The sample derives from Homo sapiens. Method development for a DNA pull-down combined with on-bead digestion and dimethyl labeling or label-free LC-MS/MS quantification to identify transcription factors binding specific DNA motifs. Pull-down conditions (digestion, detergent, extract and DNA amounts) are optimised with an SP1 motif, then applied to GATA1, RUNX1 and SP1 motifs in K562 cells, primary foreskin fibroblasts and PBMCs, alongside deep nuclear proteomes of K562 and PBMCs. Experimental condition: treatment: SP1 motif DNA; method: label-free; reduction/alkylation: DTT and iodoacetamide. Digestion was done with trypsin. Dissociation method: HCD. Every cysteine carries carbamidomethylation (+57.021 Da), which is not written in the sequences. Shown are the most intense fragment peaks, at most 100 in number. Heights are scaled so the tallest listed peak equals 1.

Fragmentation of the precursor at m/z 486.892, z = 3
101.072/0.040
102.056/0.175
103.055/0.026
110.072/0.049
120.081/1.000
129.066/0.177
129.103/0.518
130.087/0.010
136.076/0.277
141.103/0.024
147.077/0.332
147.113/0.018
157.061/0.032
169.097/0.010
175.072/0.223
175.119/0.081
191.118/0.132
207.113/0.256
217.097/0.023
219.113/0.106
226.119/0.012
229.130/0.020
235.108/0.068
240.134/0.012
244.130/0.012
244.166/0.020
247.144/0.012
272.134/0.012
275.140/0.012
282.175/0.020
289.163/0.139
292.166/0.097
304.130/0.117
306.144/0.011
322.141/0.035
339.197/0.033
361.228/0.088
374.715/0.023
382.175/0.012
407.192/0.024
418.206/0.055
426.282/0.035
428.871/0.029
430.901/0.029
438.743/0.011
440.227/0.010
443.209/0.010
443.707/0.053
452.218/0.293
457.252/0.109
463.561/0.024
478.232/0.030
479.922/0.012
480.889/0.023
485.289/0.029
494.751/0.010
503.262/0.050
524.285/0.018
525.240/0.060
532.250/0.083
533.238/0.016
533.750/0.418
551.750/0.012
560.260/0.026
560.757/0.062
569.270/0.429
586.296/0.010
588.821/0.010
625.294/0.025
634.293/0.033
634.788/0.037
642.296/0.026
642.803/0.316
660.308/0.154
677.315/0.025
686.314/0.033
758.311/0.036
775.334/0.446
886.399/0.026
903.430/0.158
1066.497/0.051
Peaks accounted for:
  175.12 y1 +R
  289.16 y2 +N
  418.21 y3 +E
  532.25 y4 +N
  660.31 y5 +Q
  775.33 y6 +D
  903.43 y7 +K
  452.22 y7++
  1066.50 y8 +Y
  533.75 y8++
  569.27 y9++ +A
  642.80 y10++ +F
  428.87 y10+++
  686.31 y11++ +S
  175.07 b2 +SS
  322.14 b3 +F
  272.13 y2-NH3
  642.30 y5-H2O
  758.31 y6-NH3
  886.40 y7-NH3
  443.21 y7-H2O++
  443.71 y7-NH3++
  525.24 y8-NH3++
  560.26 y9-H2O++
  560.76 y9-NH3++
  634.29 y10-NH3++
  677.32 y11-H2O++
  157.06 b2-H2O
  304.13 b3-H2O
  147.08 a2
  480.89 precursor-H2O+++
  191.12 int. FA-CO
  207.11 int. SF-CO
  217.10 int. SF-H2O
  219.11 int. FA
  235.11 int. SF
  244.13 int. KD
  292.17 int. YK
  306.14 int. SFA
  382.18 int. FAY
  407.19 int. YKD
  478.23 int. AYKD
  101.07 imm(Q)
  102.06 imm(E)
  120.08 imm(F)
  136.08 imm(Y)
Rank 1: SSFAYKDQNENR
Reliability: very strong, 99%
Modifications: none | Chemical formula: C61H91N19O23 | Bond coverage: 11 of 11 | From protein: Protein SCAF11 (SCAF11, Q99590) | Residues: 1085-1096 | Taxon: Homo sapiens | Neutral mass: 1457.654 Da